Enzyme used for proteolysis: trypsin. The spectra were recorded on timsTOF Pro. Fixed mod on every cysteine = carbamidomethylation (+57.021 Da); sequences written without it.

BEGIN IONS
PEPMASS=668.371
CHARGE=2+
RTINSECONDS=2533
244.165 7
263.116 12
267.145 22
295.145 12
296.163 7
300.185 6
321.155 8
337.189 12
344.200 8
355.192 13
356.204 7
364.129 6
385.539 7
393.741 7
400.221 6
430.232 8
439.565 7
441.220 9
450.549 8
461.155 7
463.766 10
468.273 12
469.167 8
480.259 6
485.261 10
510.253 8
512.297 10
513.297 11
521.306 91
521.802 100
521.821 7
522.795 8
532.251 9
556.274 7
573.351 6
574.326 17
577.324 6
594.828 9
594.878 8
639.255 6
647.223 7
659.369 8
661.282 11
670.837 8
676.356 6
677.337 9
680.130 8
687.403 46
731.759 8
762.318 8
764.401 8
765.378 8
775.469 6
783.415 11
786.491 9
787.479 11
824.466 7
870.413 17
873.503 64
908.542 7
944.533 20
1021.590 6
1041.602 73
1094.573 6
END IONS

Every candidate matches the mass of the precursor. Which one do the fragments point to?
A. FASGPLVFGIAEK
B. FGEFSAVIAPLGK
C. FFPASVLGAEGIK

C = FFPASVLGAEGIK. Matched b and y ion counts: 1 for A, 1 for B and 10 for C.

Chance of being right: 0.99
Marked peaks:
y6: 574.326
y7: 687.403
y7++: 344.200
y8++: 393.741
y9: 873.503
y10: 944.533
y11: 1041.602
y11++: 521.306
y12++: 594.828
b2: 295.145
y10-H2O++: 463.766
y11-H2O++: 512.297
b5-H2O: 532.251
a2: 267.145
precursor-H2O++: 659.369